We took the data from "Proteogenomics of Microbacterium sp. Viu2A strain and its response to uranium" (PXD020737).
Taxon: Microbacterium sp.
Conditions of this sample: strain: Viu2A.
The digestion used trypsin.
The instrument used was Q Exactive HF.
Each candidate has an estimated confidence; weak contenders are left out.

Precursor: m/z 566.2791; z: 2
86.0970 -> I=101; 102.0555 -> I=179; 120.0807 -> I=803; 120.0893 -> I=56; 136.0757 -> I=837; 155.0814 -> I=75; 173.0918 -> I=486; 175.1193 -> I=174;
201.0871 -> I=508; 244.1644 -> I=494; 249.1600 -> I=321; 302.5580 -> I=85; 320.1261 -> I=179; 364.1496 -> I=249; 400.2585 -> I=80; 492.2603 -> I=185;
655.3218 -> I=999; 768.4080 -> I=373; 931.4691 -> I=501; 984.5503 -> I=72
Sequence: AEYIYSMVR
Confidence: confident, 99%
Precursor mass error: +0.5 ppm; Explained intensity: 68%; Bond coverage: 5 of 8; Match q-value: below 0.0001; Residues the ladder does not order: A1-E2, S6-V8
Fragment assignments:
| m/z | ion |
|---|---|
| 175.1193 | y1 |
| 492.2603 | y4 |
| 655.3218 | y5 |
| 768.4080 | y6 |
| 931.4691 | y7 |
| 201.0871 | b2 |
| 364.1496 | b3 |
| 173.0918 | a2 |
| 86.0970 | Imm-L/I |
| 102.0555 | Imm-E |
| 136.0757 | Imm-Y |